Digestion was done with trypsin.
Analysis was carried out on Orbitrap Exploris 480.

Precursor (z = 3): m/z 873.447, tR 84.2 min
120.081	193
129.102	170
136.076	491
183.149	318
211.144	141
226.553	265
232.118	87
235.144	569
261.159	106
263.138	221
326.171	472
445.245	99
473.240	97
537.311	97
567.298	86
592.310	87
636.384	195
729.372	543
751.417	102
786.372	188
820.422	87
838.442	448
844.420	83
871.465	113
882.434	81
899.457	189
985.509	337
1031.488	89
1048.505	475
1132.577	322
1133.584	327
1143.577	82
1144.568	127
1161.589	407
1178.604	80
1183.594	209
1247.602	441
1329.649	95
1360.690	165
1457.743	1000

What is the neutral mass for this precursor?
That works out to 2617.319 Da: (m/z − 1.00728) × 3.

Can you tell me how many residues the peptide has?
24 residues in total.

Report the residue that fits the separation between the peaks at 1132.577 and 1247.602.
Difference 115.025, in line with aspartate (D) (residue mass 115.027).

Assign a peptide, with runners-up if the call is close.
YVGSGKLDGNGIPLDFFSDVYARK
Match probability: 0.99
Alternatives: -

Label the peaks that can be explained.
- 120.081: imm. F
- 129.102: y1-H2O
- 136.076: imm. Y
- 183.149: int. IP-CO
- 211.144: int. IP
- 235.144: a2
- 263.138: b2
- 326.171: int. PLD
- 473.240: int. PLDF
- 537.311: y4
- 592.310: b6
- 636.384: y5
- 729.372: y12++
- 751.417: y6
- 820.422: b8
- 838.442: y7
- 882.434: b17-NH3++
- 985.509: y8
- 1031.488: b11-NH3
- 1048.505: b11
- 1132.577: y9
- 1133.584: y9 isotope
- 1143.577: b12-H2O
- 1144.568: b12-NH3
- 1161.589: b12
- 1178.604: y22++
- 1247.602: y10
- 1360.690: y11
- 1457.743: y12

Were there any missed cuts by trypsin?
2 (after K6 and R23).

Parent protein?
ABC-type dipeptide transport system, periplasmic component (Ferpe_0761, H9UBI5), residues 352 to 375.

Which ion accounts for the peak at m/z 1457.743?
m/z 1457.743 is y12: the last 12 residues (PLDFFSDVYARK), charge 1+.

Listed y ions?
y4, y5, y6, y7, y8, y9, y10, y11, y12 and y22.